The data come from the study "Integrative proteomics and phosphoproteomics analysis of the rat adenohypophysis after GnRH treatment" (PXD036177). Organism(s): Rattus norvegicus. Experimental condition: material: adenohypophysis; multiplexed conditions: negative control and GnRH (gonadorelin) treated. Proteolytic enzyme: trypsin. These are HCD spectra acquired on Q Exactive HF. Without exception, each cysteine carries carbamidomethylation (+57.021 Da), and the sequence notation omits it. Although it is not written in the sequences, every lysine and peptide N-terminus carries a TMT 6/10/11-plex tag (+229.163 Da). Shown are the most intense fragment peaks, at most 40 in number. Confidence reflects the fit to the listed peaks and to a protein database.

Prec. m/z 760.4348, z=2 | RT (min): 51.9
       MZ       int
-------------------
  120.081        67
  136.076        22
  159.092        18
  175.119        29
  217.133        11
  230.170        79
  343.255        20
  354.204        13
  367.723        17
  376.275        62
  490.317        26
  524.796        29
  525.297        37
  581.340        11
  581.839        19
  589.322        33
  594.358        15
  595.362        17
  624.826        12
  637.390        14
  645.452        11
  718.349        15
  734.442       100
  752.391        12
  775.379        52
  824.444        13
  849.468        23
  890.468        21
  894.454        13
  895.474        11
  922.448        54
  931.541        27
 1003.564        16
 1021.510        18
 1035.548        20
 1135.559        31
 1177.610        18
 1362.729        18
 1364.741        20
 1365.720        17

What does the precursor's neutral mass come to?
1518.855 Da, i.e. (m/z − 1.00728) × 2.

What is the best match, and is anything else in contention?
LMDAVMLQLTR 99%

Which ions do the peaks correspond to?
175.119 y1
230.170 tag ion
343.255 b1
589.322 b3
890.468 b6
931.541 y8
1177.610 y10

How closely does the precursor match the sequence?
The calculated m/z equals 760.4305; accordingly, the error equals +5.6 ppm.

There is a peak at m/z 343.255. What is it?
m/z 343.255 represents b1, namely the first residue (L), charge 1+.